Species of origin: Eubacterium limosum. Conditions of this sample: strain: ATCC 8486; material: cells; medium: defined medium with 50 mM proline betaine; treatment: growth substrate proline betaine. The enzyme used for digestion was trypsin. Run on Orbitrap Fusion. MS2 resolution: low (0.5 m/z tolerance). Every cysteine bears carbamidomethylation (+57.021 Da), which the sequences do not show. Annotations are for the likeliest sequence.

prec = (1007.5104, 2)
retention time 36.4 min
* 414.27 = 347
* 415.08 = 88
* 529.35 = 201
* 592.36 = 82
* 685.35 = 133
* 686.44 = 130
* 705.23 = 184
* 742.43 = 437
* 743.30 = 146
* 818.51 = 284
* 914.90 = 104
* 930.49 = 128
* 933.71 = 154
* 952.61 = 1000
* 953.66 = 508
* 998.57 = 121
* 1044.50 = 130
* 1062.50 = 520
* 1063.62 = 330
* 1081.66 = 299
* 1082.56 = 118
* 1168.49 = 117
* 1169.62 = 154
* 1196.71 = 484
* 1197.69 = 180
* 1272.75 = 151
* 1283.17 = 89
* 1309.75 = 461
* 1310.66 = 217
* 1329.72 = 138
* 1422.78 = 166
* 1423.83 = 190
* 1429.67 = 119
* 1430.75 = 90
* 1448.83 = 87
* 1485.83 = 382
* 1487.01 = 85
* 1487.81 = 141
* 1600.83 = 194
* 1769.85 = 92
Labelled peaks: y4 at 414.27, y5 +D at 529.35, y7 +GV at 685.35, y8 +G at 742.43, y10 +PI at 952.61, y11 +E at 1081.66, y12 +D at 1196.71, y13 +L at 1309.75, y14 +L at 1422.78, y17 2+ +ELY at 914.90, b5 at 592.36, b7 +LL at 818.51, b8 +D at 933.71, b9 +E at 1062.50, b11 +PI at 1272.75, b12 +G at 1329.72, b14 +GV at 1485.83, b15 +D at 1600.83, b9-H2O at 1044.50, precursor-H2O 2+ at 998.57, y4 13C at 415.08, y8 13C at 743.30, y10 13C at 953.66, b9 13C at 1063.62, y11 13C at 1082.56, y12 13C at 1197.69, y13 13C at 1310.66, b14 13C at 1487.01
Best hit: DAELYLLDEPIGGVDPAAR
Chance of being right: 0.99
Molecular formula: C89H140N22O31; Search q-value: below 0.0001; Observed mass: 2013.006 Da; Residues the ladder does not order: D1-A2, E3-Y5, P10-I11, G13-V14, P16-R19